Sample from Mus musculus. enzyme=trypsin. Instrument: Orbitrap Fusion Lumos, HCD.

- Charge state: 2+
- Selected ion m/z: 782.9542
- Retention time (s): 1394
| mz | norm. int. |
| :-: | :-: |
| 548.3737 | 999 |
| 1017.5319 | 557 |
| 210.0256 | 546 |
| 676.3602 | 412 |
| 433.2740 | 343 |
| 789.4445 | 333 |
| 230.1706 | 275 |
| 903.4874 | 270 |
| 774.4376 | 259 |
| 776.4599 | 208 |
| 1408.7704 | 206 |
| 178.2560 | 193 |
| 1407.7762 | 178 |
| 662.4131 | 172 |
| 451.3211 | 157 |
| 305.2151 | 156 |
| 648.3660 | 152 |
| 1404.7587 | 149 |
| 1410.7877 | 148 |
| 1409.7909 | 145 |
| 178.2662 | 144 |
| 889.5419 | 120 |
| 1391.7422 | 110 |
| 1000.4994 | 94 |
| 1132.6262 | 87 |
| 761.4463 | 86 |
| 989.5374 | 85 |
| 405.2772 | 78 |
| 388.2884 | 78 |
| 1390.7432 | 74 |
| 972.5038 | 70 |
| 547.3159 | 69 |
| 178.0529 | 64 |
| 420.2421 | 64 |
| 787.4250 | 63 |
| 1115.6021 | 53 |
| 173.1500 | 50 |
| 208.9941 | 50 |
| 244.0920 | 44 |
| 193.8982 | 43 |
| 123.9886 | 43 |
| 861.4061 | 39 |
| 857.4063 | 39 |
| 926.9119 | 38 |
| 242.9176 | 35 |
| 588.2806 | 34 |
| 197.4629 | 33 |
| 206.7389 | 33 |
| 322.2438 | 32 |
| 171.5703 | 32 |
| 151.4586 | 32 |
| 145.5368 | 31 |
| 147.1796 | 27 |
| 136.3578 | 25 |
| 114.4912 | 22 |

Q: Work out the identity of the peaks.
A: y1 (451.32), y2 (548.37), y3 (662.41), y4 (776.46), y5 (889.54), y7 (1132.63), b1 (433.27), b2 (547.32), b3 (676.36), b4 (789.44), b5 (903.49), b6 (1017.53), y7-NH3 (1115.60), b6-NH3 (1000.50), a1 (405.28), a3 (648.37), a4 (761.45), a6 (989.54), precursor-NH3²⁺ (774.44), NE internal (244.09), cleaved tag (305.22)

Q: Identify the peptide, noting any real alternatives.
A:
#1 [+304.2071]-QNEINNPK[+304.2071] 0.99

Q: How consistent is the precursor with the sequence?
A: theoretical_mz=782.9506; error=+4.6 ppm.

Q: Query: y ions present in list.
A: y1, y2, y3, y4, y5 and y7.

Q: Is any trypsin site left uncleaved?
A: No site was missed.

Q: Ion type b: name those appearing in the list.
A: b1, b2, b3, b4, b5 and b6.